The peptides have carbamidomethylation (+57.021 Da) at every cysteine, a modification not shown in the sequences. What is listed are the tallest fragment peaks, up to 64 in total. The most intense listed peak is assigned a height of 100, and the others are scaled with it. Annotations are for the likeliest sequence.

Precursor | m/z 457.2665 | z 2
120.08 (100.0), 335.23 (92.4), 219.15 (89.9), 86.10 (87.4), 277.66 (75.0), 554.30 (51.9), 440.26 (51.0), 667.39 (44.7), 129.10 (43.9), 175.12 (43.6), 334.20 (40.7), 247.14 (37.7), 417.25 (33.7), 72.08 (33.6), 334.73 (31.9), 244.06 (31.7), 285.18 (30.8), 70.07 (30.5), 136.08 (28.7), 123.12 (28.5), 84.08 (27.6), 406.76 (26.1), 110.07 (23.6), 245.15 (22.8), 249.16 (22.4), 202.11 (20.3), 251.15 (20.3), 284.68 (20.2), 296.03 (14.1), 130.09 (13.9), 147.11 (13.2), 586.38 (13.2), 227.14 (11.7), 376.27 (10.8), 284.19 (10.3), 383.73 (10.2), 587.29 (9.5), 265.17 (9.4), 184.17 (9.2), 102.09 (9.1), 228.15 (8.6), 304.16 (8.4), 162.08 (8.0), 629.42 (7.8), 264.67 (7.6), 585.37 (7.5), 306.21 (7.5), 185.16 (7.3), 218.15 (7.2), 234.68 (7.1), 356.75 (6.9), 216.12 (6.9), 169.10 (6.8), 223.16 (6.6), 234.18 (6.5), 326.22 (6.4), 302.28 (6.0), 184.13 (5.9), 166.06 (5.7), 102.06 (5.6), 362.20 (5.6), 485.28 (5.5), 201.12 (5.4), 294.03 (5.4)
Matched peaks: y1 at 175.12, y2 at 304.16, y3 at 417.25, y4 at 554.30, y4²⁺ at 277.66, y5 at 667.39, y5²⁺ at 334.20, y6²⁺ at 383.73, b2 at 247.14, a2 at 219.15, int(IH-CO) at 223.16, int(IH) at 251.15, Imm-V at 72.08, Imm-L/I at 86.10, Imm-E at 102.06, Imm-H at 110.07, Imm-F at 120.08
Call: FVIHIER [confident]
Modifications: none | Chemical formula: C43H68N12O10 | Explained intensity: 48% | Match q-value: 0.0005 | Protein: 50S ribosomal protein L24, chloroplastic (Esi_0091_0005, D7G8N0) | Neutral mass: 912.518 Da | Stretches of unproven order: none

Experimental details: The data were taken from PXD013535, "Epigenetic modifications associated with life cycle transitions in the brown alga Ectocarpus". This sample is of Ectocarpus siliculosus origin. The sample: strain: Ec32; material: histones from isolated nuclei; extract: acid-extracted histones, SDS-PAGE gel band, protease digest. enzyme=trypsin. Instrument: Q Exactive HF-X; fragmentation: HCD.